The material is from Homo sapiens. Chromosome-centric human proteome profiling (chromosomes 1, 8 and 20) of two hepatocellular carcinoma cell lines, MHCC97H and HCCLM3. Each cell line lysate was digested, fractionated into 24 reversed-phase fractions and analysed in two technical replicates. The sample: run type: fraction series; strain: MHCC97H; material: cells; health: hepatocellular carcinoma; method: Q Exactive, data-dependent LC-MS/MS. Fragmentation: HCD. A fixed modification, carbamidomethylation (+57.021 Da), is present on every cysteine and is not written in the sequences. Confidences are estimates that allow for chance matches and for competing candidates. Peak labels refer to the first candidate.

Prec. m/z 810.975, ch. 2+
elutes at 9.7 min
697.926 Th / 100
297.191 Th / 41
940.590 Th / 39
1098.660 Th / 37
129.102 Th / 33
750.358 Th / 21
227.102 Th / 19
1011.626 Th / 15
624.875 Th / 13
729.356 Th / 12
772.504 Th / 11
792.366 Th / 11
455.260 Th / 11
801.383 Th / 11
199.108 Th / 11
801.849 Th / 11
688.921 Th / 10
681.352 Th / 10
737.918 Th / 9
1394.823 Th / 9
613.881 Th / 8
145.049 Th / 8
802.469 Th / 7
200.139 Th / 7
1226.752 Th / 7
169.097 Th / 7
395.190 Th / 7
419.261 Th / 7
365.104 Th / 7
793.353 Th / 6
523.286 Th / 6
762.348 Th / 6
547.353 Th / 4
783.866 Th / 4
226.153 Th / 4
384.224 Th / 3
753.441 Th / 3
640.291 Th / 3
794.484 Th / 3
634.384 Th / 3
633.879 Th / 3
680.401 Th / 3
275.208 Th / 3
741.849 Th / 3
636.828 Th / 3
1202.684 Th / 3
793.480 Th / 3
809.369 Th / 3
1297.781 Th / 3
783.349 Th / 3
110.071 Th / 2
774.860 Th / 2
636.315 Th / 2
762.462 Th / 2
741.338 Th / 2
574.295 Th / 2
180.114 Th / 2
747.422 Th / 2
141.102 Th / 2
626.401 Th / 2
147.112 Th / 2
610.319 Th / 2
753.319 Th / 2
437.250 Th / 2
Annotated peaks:
  147.112 y1
  275.208 y2
  419.261 y4
  547.353 y5
  772.504 y7
  940.590 y9
  1011.626 y10
  1098.660 y11
  1226.752 y12
  613.881 y12^2
  1297.781 y13
  697.926 y14^2
  227.102 b2
  395.190 b4
  523.286 b5
  610.319 b6
  681.352 b7
  1202.684 b12
  737.918 b15^2
  129.102 y1-H2O
  688.921 y14-H2O^2
  753.441 y15-H2O^2
  199.108 a2
  802.469 precursor-NH3^2
  141.102 int PA-CO
  169.097 int PA
  200.139 int AK
  226.153 int PK
  297.191 int PAK
  384.224 int PAKS
  455.260 int PAKSA
Match: PEPAKSAPAPKKGSKK (prob. 99%)
PTMs: none | Intensity explained: 72% | Bonds covered: 11 of 15 | Residues the ladder does not order: P1-E2, P8-A9, P10-K11, G13-S14